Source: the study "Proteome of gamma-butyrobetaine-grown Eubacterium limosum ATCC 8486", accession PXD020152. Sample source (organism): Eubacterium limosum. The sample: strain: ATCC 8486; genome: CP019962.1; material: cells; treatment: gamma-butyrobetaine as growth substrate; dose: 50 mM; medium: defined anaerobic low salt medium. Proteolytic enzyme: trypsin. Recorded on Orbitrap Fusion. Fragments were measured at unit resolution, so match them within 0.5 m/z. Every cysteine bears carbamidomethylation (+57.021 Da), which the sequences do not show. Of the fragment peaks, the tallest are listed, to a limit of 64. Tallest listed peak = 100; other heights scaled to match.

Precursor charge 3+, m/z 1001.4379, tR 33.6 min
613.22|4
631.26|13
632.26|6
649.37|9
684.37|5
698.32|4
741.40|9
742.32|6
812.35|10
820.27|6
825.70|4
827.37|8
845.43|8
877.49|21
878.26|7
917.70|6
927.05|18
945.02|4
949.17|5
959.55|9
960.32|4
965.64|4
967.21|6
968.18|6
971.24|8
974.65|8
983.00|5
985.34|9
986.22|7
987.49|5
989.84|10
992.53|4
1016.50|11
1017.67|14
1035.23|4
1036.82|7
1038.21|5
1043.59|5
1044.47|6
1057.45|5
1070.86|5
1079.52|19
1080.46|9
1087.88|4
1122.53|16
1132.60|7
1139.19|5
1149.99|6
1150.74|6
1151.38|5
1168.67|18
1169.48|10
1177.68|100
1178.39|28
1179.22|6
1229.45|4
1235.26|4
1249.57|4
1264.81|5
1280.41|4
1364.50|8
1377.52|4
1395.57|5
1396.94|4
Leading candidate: FEGN[Deamidated]SIPVSAFVDNEDGTYM[Oxidation]AGSSAYEK
Posterior probability: 0.80
Neutral mass: 3001.292 Da
Annotated peaks: {"y22²⁺": 1177.68, "y16²⁺": 877.49, "y20²⁺": 1079.52, "y17²⁺": 927.05, "y22-H2O²⁺": 1168.67, "y10": 1122.53, "b6-H2O": 631.26, "y8": 812.35, "y9": 959.55, "b6": 649.37, "y7": 741.40, "b8-H2O": 827.37, "b8": 845.43, "b11-H2O": 1132.60, "b11": 1150.74, "y13": 1395.57, "y6": 684.37, "b12": 1249.57}